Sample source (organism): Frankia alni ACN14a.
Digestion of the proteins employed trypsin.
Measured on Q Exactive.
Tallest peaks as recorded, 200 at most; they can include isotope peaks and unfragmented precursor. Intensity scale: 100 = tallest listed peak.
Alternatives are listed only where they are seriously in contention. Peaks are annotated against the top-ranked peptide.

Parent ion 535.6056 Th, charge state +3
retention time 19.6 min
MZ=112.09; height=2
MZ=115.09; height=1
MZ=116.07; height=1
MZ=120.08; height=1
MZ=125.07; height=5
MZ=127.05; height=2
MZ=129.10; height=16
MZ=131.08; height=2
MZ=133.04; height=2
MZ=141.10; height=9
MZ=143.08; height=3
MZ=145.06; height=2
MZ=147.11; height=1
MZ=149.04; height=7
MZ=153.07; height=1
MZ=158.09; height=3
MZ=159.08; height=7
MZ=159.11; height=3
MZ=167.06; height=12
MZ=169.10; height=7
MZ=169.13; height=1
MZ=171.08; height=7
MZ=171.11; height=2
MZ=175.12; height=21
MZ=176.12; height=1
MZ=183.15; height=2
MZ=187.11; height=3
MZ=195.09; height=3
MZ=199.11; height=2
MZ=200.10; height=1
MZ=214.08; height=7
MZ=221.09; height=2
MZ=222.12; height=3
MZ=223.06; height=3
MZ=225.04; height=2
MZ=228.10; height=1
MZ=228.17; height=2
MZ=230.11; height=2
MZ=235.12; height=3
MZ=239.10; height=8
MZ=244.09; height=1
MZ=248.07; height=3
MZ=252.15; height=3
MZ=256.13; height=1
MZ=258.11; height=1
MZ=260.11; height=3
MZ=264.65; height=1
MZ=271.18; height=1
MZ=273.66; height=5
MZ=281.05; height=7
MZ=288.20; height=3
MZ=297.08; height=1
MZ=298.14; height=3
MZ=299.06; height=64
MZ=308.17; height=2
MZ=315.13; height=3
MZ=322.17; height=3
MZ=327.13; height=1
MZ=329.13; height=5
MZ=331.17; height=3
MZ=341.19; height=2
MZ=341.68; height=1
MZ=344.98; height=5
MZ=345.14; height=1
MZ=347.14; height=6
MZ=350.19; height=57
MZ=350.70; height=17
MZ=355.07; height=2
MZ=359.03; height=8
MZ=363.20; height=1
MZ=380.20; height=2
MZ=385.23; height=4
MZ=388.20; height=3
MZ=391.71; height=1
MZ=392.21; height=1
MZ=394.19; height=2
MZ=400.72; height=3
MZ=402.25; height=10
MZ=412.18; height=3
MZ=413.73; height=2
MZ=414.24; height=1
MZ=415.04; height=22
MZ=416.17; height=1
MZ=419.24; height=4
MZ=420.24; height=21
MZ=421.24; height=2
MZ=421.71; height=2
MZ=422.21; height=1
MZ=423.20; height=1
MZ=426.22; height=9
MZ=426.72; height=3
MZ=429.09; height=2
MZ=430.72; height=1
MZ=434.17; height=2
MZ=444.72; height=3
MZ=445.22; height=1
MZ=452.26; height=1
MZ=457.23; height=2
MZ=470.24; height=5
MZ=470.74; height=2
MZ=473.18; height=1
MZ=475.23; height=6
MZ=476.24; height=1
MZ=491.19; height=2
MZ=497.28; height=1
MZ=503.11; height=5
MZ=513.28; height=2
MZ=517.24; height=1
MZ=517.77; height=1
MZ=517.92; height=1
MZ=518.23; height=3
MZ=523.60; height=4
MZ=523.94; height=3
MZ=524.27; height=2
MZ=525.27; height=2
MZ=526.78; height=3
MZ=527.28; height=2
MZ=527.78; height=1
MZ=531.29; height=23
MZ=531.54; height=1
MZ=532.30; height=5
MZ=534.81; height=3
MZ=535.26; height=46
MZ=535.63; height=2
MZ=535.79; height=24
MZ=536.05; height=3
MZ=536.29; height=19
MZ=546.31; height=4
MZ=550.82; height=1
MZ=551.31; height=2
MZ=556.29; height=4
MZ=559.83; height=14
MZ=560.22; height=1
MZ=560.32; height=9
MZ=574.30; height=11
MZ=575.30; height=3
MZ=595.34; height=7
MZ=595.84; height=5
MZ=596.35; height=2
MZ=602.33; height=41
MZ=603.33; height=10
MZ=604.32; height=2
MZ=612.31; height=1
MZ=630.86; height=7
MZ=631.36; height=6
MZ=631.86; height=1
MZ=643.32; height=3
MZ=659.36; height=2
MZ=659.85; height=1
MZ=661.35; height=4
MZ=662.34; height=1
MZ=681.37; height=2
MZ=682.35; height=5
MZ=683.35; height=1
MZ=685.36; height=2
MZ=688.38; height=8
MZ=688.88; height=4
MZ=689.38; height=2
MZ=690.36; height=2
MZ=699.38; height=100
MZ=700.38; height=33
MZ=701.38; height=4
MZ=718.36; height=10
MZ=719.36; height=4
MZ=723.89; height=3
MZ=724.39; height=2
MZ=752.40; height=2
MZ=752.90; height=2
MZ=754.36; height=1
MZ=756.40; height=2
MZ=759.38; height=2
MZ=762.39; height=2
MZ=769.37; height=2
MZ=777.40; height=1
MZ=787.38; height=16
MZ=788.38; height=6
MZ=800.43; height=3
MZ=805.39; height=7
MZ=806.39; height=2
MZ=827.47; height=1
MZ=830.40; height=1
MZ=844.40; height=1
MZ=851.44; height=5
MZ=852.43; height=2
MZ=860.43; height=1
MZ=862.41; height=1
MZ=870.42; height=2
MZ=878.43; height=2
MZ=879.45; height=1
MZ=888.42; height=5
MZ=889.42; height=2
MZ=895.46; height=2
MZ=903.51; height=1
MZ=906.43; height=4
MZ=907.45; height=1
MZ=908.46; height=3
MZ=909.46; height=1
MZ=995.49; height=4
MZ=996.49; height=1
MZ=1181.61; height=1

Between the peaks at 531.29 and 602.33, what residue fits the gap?
A residue mass of 71.04, that of alanine (A), matches the observed gap of 71.04.

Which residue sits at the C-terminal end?
The residue is arginine (R).

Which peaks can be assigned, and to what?
175.12 -> y1, 288.20 -> y2, 402.25 -> y3, 531.29 -> y4, 602.33 -> y5, 699.38 -> y6, 350.19 -> y6²⁺, 800.43 -> y7, 400.72 -> y7²⁺, 228.17 -> b2, 388.20 -> b3, 475.23 -> b4, 574.30 -> b5, 331.17 -> b6²⁺, 718.36 -> b7, 805.39 -> b8, 906.43 -> b9, 158.09 -> y1-NH3, 271.18 -> y2-NH3, 513.28 -> y4-H2O, 681.37 -> y6-H2O, 682.35 -> y6-NH3, 341.19 -> y6-H2O²⁺, 341.68 -> y6-NH3²⁺, 391.71 -> y7-H2O²⁺, 457.23 -> b4-H2O, 556.29 -> b5-H2O, 643.32 -> b6-H2O, 322.17 -> b6-H2O²⁺, 787.38 -> b8-H2O, 394.19 -> b8-H2O²⁺, 888.42 -> b9-H2O, 444.72 -> b9-H2O²⁺, 546.31 -> a5, 690.36 -> a7, 878.43 -> a9, 127.05 -> internal SG-H2O, 141.10 -> internal PA-CO, 145.06 -> internal SG, 159.11 -> internal SV-CO, 169.10 -> internal PA, 171.11 -> internal TP-CO, 187.11 -> internal SV, 199.11 -> internal TP, 244.09 -> internal EN, 248.07 -> internal C(cam)S, 260.11 -> internal VC(cam), 298.14 -> internal PAE, 315.13 -> internal AEN, 329.13 -> internal VC(cam)S-H2O, 347.14 -> internal VC(cam)S, 412.18 -> internal PAEN, 434.17 -> internal C(cam)SVS, 525.27 -> internal PAENI, 112.09 -> imm. R-NH3, 133.04 -> imm. C(cam), 176.12 -> y1+i, 350.70 -> y6²⁺+i, 445.22 -> b9-H2O²⁺+i, 476.24 -> b4+i, 532.30 -> y4+i, 575.30 -> b5+i, 603.33 -> y5+i, 683.35 -> y6-NH3+i, 700.38 -> y6+i, 701.38 -> y6+2i, 719.36 -> b7+i, 788.38 -> b8-H2O+i, 806.39 -> b8+i, 889.42 -> b9-H2O+i

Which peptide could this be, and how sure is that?
KVC(cam)SVSGSTPAENIR
Estimated probability: 99%

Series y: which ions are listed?
y1, y2, y3, y4, y5, y6 and y7.

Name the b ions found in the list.
b2, b3, b4, b5, b6, b7, b8 and b9.